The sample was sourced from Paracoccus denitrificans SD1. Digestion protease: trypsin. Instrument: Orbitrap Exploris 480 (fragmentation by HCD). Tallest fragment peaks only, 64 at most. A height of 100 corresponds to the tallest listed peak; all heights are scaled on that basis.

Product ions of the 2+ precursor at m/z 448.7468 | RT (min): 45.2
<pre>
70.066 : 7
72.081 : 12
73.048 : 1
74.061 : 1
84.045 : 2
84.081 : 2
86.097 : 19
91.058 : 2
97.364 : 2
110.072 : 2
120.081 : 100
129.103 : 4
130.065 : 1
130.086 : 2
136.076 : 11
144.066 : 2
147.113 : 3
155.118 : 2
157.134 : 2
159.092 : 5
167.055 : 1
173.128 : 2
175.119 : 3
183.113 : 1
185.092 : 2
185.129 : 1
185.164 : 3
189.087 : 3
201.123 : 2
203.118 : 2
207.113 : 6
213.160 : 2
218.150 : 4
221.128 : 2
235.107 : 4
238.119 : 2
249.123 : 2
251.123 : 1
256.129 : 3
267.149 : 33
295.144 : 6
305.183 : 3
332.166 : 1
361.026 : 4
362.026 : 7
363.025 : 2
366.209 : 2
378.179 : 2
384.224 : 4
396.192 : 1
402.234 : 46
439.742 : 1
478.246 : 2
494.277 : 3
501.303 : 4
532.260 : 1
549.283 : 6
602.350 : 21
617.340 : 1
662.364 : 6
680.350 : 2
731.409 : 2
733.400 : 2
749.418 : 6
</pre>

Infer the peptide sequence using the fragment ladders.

Since the precursor at m/z 448.7468 has charge 2+, its neutral mass is 895.479 Da.

In the y series, reading runs from the C-terminus and begins at water plus a proton (19.018):
y1 147.113: +128.095 = K
y2 218.150: +71.037 = A
y3 305.183: +87.033 = S
y4 402.234: +97.051 = P
y5 501.303: +99.069 = V
y6 602.350: +101.047 = T
y7 749.418: +147.068 = F
Going from the last y ion to the whole peptide (MH+): 147.07 = F

b series, N-terminal end first, starting from the mass of a proton (1.007):
b2 295.144: +294.137 = maybe F + F
b3 396.192: +101.048 = T

The matched peptide reads FFTVPSAK and has a calculated mass of 895.480 Da.

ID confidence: very high
Identified fragments: 120.08 = imm F | 402.23 = y(4) | 267.15 = a(2) | 602.35 = y(6) | 72.08 = imm V | 70.07 = imm P | 749.42 = y(7) | 295.14 = b(2) | 384.22 = y(4)-H2O | 501.30 = y(5) | 129.10 = y(1)-H2O | 218.15 = y(2) | 147.11 = y(1) | 256.13 = internal PSA | 305.18 = y(3) | 731.41 = y(7)-H2O | 366.21 = y(7)-H2O++ | 84.08 = imm K-NH3 | 378.18 = b(3)-H2O | 238.12 = internal PSA-H2O | 221.13 = internal FT-CO | 201.12 = y(2)-NH3 | 185.09 = internal PS | 249.12 = internal FT | 130.09 = y(1)-NH3 | 74.06 = imm T | 439.74 = prec-H2O++ | 396.19 = b(3)